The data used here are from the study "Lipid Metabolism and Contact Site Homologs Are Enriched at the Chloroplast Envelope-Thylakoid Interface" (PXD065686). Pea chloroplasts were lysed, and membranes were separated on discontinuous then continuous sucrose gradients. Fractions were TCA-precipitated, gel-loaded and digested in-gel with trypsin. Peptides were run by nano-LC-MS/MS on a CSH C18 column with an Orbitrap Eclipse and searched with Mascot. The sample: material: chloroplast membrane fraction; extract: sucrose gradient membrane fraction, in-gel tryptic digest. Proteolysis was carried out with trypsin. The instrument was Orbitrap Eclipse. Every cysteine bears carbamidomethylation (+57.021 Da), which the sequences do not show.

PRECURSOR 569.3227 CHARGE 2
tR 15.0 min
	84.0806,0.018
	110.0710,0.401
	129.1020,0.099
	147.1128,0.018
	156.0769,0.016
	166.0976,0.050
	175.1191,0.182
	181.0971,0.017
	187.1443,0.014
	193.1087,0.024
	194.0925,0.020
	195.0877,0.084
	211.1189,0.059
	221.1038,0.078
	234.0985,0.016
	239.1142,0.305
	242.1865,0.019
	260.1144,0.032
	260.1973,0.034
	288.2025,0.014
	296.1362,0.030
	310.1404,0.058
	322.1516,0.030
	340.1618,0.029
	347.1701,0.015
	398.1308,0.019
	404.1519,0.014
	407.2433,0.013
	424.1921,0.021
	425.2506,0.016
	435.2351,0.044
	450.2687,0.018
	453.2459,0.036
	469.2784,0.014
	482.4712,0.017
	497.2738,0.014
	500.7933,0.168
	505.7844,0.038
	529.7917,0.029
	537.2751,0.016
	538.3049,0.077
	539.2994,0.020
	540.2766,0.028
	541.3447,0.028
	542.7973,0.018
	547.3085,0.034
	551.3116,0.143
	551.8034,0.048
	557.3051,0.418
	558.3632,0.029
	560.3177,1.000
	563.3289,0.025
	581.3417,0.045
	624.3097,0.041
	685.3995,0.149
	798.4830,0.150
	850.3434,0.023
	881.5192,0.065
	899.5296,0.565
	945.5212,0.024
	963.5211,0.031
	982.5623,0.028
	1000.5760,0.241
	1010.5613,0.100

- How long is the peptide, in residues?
  Residues: 10.

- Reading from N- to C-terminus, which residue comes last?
  Arginine (R).

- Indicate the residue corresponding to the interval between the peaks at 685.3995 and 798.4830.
  The gap comes to 113.0835. The residue that fits is leucine or isoleucine (L/I), residue mass 113.0841.

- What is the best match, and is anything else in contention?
  HTTLKPLGDR [almost certain]

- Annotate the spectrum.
  84.0806 -> immonium K-NH3 | 110.0710 -> immonium H | 175.1191 -> y(1) | 211.1189 -> a(2) | 221.1038 -> b(2)-H2O | 239.1142 -> b(2) | 242.1865 -> internal-LK | 322.1516 -> b(3)-H2O | 340.1618 -> b(3) | 347.1701 -> y(3) | 425.2506 -> a(4) | 435.2351 -> b(4)-H2O | 450.2687 -> y(8)²⁺ | 453.2459 -> b(4) | 500.7933 -> y(9)²⁺ | 539.2994 -> y(5)-H2O | 540.2766 -> y(5)-NH3 | 557.3051 -> y(5) | 560.3177 -> prec-H2O²⁺ | 563.3289 -> b(5)-H2O | 581.3417 -> b(5) | 685.3995 -> y(6) | 798.4830 -> y(7) | 881.5192 -> y(8)-H2O | 899.5296 -> y(8) | 945.5212 -> b(9)-H2O | 963.5211 -> b(9) | 982.5623 -> y(9)-H2O | 1000.5760 -> y(9)

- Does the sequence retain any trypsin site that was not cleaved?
  No.

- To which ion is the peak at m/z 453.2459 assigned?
  m/z 453.2459: b(4), the first 4 residues (HTTL), charge 1+.

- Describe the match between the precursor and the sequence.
  +0.6 ppm, based on a calculated m/z of 569.3224.

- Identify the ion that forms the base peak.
  The peak at m/z 560.3177 is prec-H2O²⁺: the whole peptide after loss of water.